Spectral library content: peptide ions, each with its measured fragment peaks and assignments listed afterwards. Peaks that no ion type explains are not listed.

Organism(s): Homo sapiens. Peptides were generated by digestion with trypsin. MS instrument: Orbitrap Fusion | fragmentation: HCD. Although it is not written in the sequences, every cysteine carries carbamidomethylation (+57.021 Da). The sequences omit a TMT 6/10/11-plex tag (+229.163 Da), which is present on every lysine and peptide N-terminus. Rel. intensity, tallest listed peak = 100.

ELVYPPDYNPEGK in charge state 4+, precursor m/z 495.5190
136.075	100	immonium Y
185.092	7	internal PD-CO
199.108	5	internal PE-CO
213.086	30	internal PD
227.103	5	internal PE
230.170	40	intact tag
310.139	14	internal PPD
321.194	4	y4-H2O²⁺
330.198	8	y4²⁺
331.217	14	a1
359.211	28	b1
376.150	6	internal PDY
376.275	37	y1
433.297	50	y2
444.302	20	a2
472.296	55	b2
473.203	5	internal YPPD
490.192	6	internal PDYN
543.368	10	a3
544.330	6	y3-H2O
562.339	16	y3
571.364	62	b3
587.244	12	internal PPDYN
659.392	29	y4
706.431	5	a4
734.427	23	b4
773.437	4	y5
Probability: 99%

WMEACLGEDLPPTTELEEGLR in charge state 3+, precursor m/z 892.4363
133.043	23	immonium C(cam)
159.076	5	internal GE-CO
171.112	14	internal LG
175.119	19	y1
187.070	17	internal GE
199.107	8	internal PT
227.066	4	internal ED-H2O
230.169	23	intact tag
245.076	5	internal ED
296.160	5	internal PPT
300.154	6	internal LGE
302.096	12	internal GED
345.223	19	y3
388.254	6	a1
415.183	11	internal LGED
416.247	20	b1
429.196	6	internal PTTE
474.264	15	y4
526.247	6	internal PPTTE
547.288	24	b2
572.791	12	y10²⁺
603.306	10	y5
612.319	6	y11-H2O²⁺
621.320	48	y11²⁺
639.330	4	internal PPTTEL
648.337	6	a3
676.331	52	b3
716.391	18	y6
747.367	54	b4
845.433	13	y7
879.403	22	a5
907.398	71	b5
946.482	25	y8
992.492	5	a6
1020.486	18	b6
1047.533	26	y9
1077.494	11	b7
1144.581	69	y10
1206.547	6	b8
1223.608	5	y11-H2O
1224.600	10	y11-NH3
1241.632	100	y11
1321.571	63	b9
1354.712	5	y12
1434.658	6	b10
Probability: 99%